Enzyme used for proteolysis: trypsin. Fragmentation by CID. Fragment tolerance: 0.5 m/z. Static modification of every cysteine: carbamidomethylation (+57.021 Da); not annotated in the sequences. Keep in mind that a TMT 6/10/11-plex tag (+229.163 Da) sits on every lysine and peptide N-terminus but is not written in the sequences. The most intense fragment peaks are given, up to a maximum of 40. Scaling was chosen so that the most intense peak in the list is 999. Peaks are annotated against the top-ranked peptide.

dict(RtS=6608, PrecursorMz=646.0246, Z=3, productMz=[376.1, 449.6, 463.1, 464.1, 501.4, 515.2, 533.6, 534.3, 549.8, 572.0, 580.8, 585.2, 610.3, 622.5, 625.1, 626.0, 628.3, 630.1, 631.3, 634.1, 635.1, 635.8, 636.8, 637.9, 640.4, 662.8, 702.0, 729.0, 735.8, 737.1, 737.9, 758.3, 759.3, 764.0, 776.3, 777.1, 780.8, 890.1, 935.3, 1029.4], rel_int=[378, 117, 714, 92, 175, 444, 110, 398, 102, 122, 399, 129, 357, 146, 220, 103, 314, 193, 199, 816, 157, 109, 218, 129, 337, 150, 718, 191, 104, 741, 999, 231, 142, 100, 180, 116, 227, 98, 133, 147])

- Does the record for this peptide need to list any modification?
  Modifications to report: none.

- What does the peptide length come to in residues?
  Length: 15 residues.

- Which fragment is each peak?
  {"376.1": "y1 +K", "463.1": "y2 +S", "534.3": "y3 +A", "776.3": "y5 +NQ", "758.3": "b6", "1029.4": "b9 +TGL", "515.2": "b9 2+", "580.8": "b10 2+ +M", "702.0": "b12 2+ +NQ", "737.9": "b13 2+ +A", "780.8": "b14 2+ +S", "449.6": "b8-H2O 2+", "464.1": "y2 isotope", "759.3": "b6 isotope", "777.1": "y5 isotope"}

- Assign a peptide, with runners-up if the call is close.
  * GDGVTVTGLMNQASK, secure

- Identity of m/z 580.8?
  The signal at m/z 580.8 corresponds to b10 2+, namely the first 10 residues (GDGVTVTGLM), charge 2+.

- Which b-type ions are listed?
  b6, b9, b10, b12, b13 and b14.

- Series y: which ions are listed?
  y1, y2, y3 and y5.

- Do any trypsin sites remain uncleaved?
  No missed sites.